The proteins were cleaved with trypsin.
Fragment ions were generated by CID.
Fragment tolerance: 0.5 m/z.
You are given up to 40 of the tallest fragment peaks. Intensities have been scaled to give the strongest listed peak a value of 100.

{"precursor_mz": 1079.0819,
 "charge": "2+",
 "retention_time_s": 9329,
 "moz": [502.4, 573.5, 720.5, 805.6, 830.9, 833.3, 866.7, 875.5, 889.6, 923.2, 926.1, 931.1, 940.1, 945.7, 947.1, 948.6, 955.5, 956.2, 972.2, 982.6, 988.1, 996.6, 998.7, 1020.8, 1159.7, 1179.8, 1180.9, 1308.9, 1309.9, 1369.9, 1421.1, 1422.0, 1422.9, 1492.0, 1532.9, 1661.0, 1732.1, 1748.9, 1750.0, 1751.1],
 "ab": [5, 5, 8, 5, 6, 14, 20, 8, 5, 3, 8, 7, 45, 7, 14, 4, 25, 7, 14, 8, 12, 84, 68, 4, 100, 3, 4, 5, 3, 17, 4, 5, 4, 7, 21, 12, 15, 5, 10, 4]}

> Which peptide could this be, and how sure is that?
DVPQLIWHGLPLYQAFLF, probability 99%

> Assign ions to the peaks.
866.7 (b15(2+)), 940.1 (b16(2+)), 972.2 (y16(2+)), 996.6 (b17(2+)), 998.7 (y8), 1159.7 (b10), 1369.9 (b12), 1492.0 (y12), 1532.9 (b13), 1661.0 (b14), 1732.1 (b15)

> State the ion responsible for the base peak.
m/z 1159.7: b10, the first 10 residues (DVPQLIWHGL), charge 1+.

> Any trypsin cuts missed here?
The peptide contains none.